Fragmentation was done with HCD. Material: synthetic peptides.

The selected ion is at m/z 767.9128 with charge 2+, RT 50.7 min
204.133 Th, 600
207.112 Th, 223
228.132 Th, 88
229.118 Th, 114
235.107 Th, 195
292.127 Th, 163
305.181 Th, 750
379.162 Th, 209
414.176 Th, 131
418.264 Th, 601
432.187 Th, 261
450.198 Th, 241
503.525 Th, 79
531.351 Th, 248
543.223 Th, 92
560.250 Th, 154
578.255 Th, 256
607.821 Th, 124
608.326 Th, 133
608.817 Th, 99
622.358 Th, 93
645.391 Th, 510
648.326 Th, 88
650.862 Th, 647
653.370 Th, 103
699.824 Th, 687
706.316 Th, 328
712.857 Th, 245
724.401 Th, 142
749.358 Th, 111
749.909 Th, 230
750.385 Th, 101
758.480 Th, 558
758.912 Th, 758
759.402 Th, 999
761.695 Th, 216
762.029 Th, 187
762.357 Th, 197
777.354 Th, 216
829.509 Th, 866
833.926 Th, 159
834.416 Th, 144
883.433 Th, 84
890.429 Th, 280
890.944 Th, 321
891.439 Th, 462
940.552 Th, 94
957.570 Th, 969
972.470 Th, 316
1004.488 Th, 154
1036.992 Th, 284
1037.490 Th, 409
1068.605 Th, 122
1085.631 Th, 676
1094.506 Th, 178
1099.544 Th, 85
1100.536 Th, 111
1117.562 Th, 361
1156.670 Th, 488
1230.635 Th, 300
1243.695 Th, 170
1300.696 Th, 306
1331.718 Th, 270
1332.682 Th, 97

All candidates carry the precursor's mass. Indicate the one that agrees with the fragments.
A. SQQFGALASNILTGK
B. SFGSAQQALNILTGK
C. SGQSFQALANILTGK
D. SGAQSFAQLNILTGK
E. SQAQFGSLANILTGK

Candidate B. The b and y ion matches total 11 for A, 27 for B, 13 for C, 15 for D and 13 for E.

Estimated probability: 0.99
Peak assignments: 204.133 -> y2 | 207.112 -> a2 | 228.132 -> int LN | 235.107 -> b2 | 292.127 -> b3 | 305.181 -> y3 | 379.162 -> b4 | 418.264 -> y4 | 432.187 -> b5-H2O | 450.198 -> b5 | 531.351 -> y5 | 560.250 -> b6-H2O | 578.255 -> b6 | 622.358 -> y12 2+ | 645.391 -> y6 | 650.862 -> y13 2+ | 706.316 -> b7 | 724.401 -> y14 2+ | 749.358 -> a8 | 758.480 -> y7 | 758.912 -> precursor-H2O 2+ | 759.402 -> precursor-NH3 2+ | 777.354 -> b8 | 829.509 -> y8 | 890.429 -> b9 | 940.552 -> y9-NH3 | 957.570 -> y9 | 1004.488 -> b10 | 1068.605 -> y10-NH3 | 1085.631 -> y10 | 1099.544 -> b11-H2O | 1100.536 -> b11-NH3 | 1117.562 -> b11 | 1156.670 -> y11 | 1230.635 -> b12 | 1243.695 -> y12 | 1300.696 -> y13 | 1331.718 -> b13